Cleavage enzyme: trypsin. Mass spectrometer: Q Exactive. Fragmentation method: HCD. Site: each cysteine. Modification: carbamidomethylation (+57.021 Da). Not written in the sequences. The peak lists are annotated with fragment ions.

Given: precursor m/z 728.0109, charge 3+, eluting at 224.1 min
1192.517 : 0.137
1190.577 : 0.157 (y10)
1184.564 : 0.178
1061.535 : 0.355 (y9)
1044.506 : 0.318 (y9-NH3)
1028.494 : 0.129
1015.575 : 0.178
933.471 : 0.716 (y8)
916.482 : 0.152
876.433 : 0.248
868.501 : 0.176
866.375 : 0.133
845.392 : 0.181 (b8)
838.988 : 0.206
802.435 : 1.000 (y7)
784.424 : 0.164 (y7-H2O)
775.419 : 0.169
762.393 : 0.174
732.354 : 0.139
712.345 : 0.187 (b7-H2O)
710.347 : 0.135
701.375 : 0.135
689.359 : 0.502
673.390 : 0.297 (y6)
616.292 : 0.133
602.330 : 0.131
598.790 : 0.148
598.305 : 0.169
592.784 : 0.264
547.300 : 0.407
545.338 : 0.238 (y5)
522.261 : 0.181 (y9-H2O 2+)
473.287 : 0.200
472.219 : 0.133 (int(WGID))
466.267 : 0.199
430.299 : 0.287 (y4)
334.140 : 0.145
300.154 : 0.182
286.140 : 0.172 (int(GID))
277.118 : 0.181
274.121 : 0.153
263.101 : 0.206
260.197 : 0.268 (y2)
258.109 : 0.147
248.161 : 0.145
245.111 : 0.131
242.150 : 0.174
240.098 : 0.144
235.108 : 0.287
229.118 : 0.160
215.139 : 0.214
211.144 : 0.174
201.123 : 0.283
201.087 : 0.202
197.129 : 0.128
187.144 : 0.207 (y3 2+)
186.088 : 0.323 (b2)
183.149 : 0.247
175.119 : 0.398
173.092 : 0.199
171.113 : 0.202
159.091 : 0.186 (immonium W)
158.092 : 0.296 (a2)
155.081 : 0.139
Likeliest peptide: NATSWGIDFEQMEQDGLLK
Reliability: high, 99%
Modifications: none | Mass error: +2.8 ppm | Intensity explained: 39% | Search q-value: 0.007 | Order not fixed by the main ion series: N1-A2, T3-D8, L18-K19